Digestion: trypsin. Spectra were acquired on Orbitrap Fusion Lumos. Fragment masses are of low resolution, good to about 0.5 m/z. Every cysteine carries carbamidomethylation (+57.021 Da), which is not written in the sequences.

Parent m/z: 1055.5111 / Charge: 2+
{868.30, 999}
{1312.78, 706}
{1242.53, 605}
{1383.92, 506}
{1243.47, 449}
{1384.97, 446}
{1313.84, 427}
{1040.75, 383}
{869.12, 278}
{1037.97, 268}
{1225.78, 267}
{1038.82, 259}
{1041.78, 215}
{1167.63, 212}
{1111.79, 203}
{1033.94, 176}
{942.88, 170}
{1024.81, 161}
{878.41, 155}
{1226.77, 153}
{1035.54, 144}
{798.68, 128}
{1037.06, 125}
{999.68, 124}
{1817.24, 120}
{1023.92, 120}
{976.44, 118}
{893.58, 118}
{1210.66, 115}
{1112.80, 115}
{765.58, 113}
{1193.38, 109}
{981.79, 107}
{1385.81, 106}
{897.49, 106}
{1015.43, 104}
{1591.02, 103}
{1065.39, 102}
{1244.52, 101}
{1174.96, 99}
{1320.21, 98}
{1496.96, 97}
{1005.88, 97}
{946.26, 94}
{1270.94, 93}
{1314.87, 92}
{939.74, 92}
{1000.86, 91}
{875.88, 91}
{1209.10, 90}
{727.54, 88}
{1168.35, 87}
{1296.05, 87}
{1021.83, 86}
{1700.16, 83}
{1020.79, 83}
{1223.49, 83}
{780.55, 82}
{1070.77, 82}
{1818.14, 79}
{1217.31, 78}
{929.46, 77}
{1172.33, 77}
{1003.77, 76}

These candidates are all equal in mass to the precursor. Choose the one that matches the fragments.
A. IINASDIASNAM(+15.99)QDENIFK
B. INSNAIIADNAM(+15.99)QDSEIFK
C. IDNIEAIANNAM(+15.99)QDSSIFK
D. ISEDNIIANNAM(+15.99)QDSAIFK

A

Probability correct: 0.99
Matched peaks: 765.58: y6, 893.58: y7, 1040.75: y8, 1111.79: y9, 1225.78: y10, 1312.78: y11, 1383.92: y12, 1496.96: y13, 942.88: y17^2+, 727.54: b7, 798.68: b8, 999.68: b10, 1070.77: b11, 981.79: b10-H2O, 1000.86: b10 isotope, 1041.78: y8 isotope, 1112.80: y9 isotope, 1226.77: y10 isotope, 1313.84: y11 isotope, 1384.97: y12 isotope